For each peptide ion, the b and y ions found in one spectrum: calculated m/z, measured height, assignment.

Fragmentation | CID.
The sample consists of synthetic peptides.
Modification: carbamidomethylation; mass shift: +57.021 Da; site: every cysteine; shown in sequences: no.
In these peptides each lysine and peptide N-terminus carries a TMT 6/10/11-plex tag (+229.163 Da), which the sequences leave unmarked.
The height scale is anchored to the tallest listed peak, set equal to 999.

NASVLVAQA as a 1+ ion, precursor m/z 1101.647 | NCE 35
1012.599  569 = b8, 884.540  649 = b7, 813.503  999 = b6, 714.435  669 = b5, 601.351  300 = b4, 600.372  10 = y6, 502.282  130 = b3, 415.250  50 = b2,
344.213  30 = b1

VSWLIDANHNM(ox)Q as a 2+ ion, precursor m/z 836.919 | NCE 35
1379.727  55 = b10, 1344.600  100 = y11, 1265.684  266 = b9, 1257.568  44 = y10, 1128.625  400 = b8, 1071.489  78 = y9, 1014.582  244 = b7, 958.405  111 = y8,
943.545  888 = b6, 845.321  111 = y7, 763.885  999 = b11++, 730.294  366 = y6, 715.434  311 = b4, 690.367  666 = b10++, 672.804  33 = y11++, 659.257  100 = y5,
633.346  233 = b9++, 602.350  133 = b3, 545.214  178 = y4, 479.706  11 = y8++, 416.271  55 = b2, 408.155  89 = y3, 329.239  111 = b1, 294.112  22 = y2

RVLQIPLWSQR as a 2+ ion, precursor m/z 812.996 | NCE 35
1450.873  551 = b10, 1322.815  128 = b9, 1239.721  730 = y10, 1235.783  282 = b8, 1140.652  435 = y9, 1049.703  218 = b7, 1027.568  154 = y8, 936.619  26 = b6,
899.510  192 = y7, 839.566  577 = b5, 786.426  615 = y6, 726.482  999 = b4, 725.940  551 = b10++, 689.373  64 = y5, 661.911  166 = b9++, 618.395  230 = b8++,
598.424  128 = b3, 576.289  102 = y4, 570.830  51 = y9++, 525.355  154 = b7++, 514.288  26 = y8++, 485.340  115 = b2, 468.813  38 = b6++, 420.287  38 = b5++,
393.716  26 = y6++, 390.210  64 = y3, 386.271  307 = b1, 345.190  38 = y5++, 303.178  38 = y2

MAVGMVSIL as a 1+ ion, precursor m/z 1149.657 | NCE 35
1018.563  463 = b8, 905.479  840 = b7, 818.447  999 = b6, 719.378  724 = b5, 718.417  14 = y7, 588.338  304 = b4, 531.316  246 = b3, 432.248  159 = b2,
361.211  58 = b1

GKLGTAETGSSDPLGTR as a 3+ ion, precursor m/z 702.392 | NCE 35
990.485  36 = y10, 966.028  12 = b16++, 915.603  12 = b5, 889.437  48 = y9, 886.993  36 = b14++, 832.416  12 = y8, 781.925  999 = b12++, 724.411  12 = b11++,
680.895  120 = b10++, 674.821  12 = y14++, 644.450  12 = b2, 637.379  48 = b9++, 608.869  48 = b8++, 558.345  96 = b7++, 543.325  927 = y5, 493.824  48 = b6++,
458.305  36 = b5++

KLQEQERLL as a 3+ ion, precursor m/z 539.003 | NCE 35
1028.573  70 = y8, 957.613  10 = b4, 915.489  80 = y7, 787.431  130 = y6, 700.512  20 = b2, 685.911  30 = b7++, 658.388  160 = y5, 607.861  450 = b6++,
587.428  40 = b1, 543.340  180 = b5++, 530.330  40 = y4, 479.310  450 = b4++, 458.248  999 = y7++, 414.789  280 = b3++, 401.287  230 = y3, 350.760  120 = b2++,
294.218  150 = b1++, 245.186  20 = y2

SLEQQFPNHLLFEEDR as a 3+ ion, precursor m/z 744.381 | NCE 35
1416.691  50 = y11, 1310.669  30 = b9, 1269.622  500 = y10, 1173.610  260 = b8, 1172.569  140 = y9, 1059.567  120 = b7, 1058.526  210 = y8, 1029.012  589 = b15++,
971.499  490 = b14++, 962.514  999 = b6, 957.971  70 = y15++, 921.468  609 = y7, 906.978  340 = b13++, 901.429  60 = y14++, 842.456  200 = b12++, 815.446  829 = b5,
808.384  889 = y6, 772.878  70 = y12++, 768.922  330 = b11++, 712.380  829 = b10++, 708.849  320 = y11++, 695.299  569 = y5, 687.387  290 = b4, 655.838  939 = b9++,
635.315  599 = y10++, 586.788  100 = y9++, 559.329  480 = b3, 548.231  170 = y4, 529.767  270 = y8++, 430.286  150 = b2, 419.188  130 = y3, 348.153  10 = y5++,
317.202  70 = b1, 290.146  230 = y2

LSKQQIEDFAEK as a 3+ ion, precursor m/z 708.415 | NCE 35
1400.815  25 = b8, 1285.788  12 = b7, 1208.636  25 = y8, 1080.578  87 = y7, 1043.661  12 = b5, 967.493  287 = y6, 915.603  25 = b4, 890.996  500 = y11++,
874.485  387 = b11++, 847.480  37 = y10++, 838.451  275 = y5, 809.964  337 = b10++, 787.544  25 = b3, 774.445  400 = b9++, 723.424  824 = y4, 700.911  999 = b8++,
643.398  599 = b7++, 578.876  475 = b6++, 576.355  337 = y3, 522.334  500 = b5++, 505.318  225 = y2, 458.305  150 = b4++, 430.286  25 = b2, 394.276  62 = b3++,
376.276  300 = y1, 343.254  100 = b1

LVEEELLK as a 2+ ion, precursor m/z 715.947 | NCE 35
1088.640  353 = y7, 1055.619  411 = b7, 989.572  823 = y6, 942.535  400 = b6, 860.529  540 = y5, 829.450  435 = b5, 731.486  282 = y4, 700.408  306 = b4,
602.444  494 = y3, 571.365  482 = b3, 544.824  24 = y7++, 489.360  341 = y2, 442.323  482 = b2, 376.276  505 = y1, 343.254  999 = b1

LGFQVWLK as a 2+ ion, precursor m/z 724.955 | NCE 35
1106.656  380 = y7, 1073.635  290 = b7, 1049.635  100 = y6, 960.550  280 = b6, 902.566  190 = y5, 774.508  659 = y4, 675.439  999 = y3, 553.832  30 = y7++,
547.344  220 = b3, 525.321  10 = y6++, 489.360  310 = y2, 400.276  130 = b2, 376.276  470 = y1, 343.254  220 = b1

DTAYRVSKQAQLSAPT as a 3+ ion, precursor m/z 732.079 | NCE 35
989.560  837 = b14++, 954.041  999 = b13++, 935.515  46 = b6, 925.520  325 = y15++, 910.525  627 = b12++, 874.996  139 = y14++, 853.983  558 = b11++, 839.478  139 = y13++,
836.446  23 = b5, 789.954  139 = b10++, 754.435  93 = b9++, 690.406  46 = b8++, 680.345  46 = b4, 630.361  558 = y10++, 616.330  23 = y6, 517.282  70 = b3,
418.727  23 = b5++, 345.197  93 = b1, 217.118  116 = y2

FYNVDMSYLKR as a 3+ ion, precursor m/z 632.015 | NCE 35
1141.624  10 = y7, 1086.513  20 = b7, 1026.597  20 = y6, 999.481  20 = b6, 895.556  10 = y5, 868.440  999 = b5, 860.463  180 = b10++, 808.524  10 = y4,
759.403  150 = y10++, 753.413  50 = b4, 677.871  50 = y9++, 654.345  70 = b3, 645.461  10 = y3, 620.850  40 = y8++, 571.315  40 = y7++, 540.302  40 = b2,
532.377  20 = y2, 513.802  899 = y6++, 448.282  20 = y5++, 404.766  20 = y4++, 377.239  50 = b1

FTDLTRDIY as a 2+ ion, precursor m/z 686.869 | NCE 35
1191.657  10 = b8, 996.500  140 = y8, 895.452  70 = y7, 807.445  90 = b5, 780.425  929 = y6, 706.397  130 = b4, 667.341  30 = y5, 596.332  300 = b8++,
593.313  959 = b3, 566.293  20 = y4, 539.790  999 = b7++, 482.277  120 = b6++, 478.286  40 = b2, 377.239  70 = b1, 295.165  10 = y2